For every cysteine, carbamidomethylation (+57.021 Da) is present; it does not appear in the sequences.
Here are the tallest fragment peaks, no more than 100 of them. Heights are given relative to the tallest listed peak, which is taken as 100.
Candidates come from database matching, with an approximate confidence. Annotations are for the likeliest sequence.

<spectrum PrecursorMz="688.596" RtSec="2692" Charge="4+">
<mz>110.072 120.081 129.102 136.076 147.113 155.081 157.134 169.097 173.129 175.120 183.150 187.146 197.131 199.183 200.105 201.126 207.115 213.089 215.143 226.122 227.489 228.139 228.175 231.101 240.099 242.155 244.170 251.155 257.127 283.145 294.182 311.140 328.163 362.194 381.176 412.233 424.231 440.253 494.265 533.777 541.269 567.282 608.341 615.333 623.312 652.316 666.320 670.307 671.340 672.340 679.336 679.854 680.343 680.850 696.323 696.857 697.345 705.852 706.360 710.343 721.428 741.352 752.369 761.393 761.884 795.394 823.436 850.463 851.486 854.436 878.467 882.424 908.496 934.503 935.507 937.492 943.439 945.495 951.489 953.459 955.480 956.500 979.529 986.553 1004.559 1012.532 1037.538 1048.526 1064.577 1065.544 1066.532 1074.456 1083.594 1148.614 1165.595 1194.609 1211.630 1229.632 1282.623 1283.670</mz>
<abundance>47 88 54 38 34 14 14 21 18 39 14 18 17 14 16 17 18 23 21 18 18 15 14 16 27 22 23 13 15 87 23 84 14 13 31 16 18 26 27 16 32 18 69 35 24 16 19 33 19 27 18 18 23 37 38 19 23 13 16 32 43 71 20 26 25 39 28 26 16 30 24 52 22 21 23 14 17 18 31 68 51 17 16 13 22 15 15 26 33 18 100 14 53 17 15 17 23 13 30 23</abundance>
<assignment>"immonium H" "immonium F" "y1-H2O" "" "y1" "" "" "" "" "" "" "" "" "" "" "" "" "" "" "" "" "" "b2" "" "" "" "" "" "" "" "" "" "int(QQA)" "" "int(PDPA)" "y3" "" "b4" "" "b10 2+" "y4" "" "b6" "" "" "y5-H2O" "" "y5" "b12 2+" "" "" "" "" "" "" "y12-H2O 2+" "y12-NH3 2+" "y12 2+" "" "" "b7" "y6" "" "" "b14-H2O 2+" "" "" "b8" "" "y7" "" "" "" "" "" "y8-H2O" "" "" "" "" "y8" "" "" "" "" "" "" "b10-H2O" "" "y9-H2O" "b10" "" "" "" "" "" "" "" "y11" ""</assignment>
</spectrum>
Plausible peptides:
- KVPDPALEESFQQAQQTLAEEQHK: firm, 99%
PTMs: none | Explained intensity: 36% | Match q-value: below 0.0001 | Protein match: Periplakin (PPL, F1N2K8) | Position in protein: 1052-1075 | Observed mass: 2750.355 Da | Residues whose order the peaks leave open: K1-V2, P3-D4, P5-A6, E9-S10, F11-Q12, A14-Q16, Q22-H23

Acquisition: The origin of the sample is Bos taurus. Conditions of this sample: strain: Holstein; material: rumen epithelium. The sample was digested using trypsin. MS/MS on Q Exactive HF, fragmentation by HCD.